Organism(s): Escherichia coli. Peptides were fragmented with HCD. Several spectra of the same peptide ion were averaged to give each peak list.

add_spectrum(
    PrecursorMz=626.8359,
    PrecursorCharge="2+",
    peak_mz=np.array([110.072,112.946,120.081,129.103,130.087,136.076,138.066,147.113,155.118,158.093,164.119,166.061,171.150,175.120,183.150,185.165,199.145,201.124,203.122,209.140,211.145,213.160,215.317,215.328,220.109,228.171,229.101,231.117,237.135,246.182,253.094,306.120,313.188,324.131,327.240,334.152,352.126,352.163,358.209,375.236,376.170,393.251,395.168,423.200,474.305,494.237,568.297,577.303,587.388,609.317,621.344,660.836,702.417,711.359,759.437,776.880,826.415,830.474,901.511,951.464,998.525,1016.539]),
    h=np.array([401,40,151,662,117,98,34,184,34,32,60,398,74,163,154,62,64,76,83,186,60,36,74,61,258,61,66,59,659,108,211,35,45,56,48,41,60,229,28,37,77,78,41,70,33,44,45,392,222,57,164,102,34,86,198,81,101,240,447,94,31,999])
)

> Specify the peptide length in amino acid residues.
It contains 12 residues.

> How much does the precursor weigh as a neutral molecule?
Computed: 1251.657 Da. Method: (m/z − 1.00728) × 2.

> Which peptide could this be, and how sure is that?
VHDAAGDIVSLR, near certain

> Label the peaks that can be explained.
110.07 immonium H; 158.09 y1-NH3; 175.12 y1; 185.17 int IV-CO; 201.12 int SL; 209.14 a2; 213.16 int IV; 237.14 b2; 253.09 int HD; 324.13 int HDA; 334.15 b3-H2O; 352.16 b3; 358.21 y3-NH3; 375.24 y3; 395.17 int HDAA; 423.20 b4; 474.31 y4; 494.24 b5; 568.30 y11-H2O^2+; 577.30 y11^2+; 587.39 y5; 702.42 y6; 759.44 y7; 830.47 y8; 901.51 y9; 998.53 y10-H2O; 1016.54 y10

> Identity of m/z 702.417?
You are looking at y6 at m/z 702.417, which corresponds to the last 6 residues (DIVSLR), charge 1+.